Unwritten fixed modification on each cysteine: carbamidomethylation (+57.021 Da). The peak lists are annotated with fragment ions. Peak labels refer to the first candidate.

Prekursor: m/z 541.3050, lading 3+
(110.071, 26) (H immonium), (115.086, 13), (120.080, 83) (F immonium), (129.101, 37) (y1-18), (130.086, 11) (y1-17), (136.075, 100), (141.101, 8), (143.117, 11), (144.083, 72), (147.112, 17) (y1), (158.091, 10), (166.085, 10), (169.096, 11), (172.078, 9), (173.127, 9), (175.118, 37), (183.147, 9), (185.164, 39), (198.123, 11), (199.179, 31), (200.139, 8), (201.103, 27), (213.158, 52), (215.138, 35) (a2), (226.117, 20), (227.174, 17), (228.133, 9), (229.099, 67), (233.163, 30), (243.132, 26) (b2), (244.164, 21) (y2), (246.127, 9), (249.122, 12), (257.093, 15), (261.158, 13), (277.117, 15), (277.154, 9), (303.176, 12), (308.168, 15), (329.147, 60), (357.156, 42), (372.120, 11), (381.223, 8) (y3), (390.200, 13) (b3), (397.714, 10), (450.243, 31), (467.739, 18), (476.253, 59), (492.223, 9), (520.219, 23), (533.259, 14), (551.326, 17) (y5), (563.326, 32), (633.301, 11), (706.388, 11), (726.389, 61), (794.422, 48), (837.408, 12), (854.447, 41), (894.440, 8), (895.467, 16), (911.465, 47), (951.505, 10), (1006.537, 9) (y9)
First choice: LEFIINNNIGIHPK, 99%
Mods: none
Precursor mass error: -3.5 ppm
Measured neutral mass: 1620.893 Da
Stretches of unproven order: L1-E2, N6-I9, G10-I11

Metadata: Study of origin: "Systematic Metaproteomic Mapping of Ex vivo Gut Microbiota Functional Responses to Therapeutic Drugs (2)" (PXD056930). Experimental condition: organism: human gut metagenome; material: feces (ex vivo cultured gut microbiota). Digestion of the proteins employed trypsin. The instrument in this experiment was Orbitrap Exploris 480; ions were fragmented by HCD.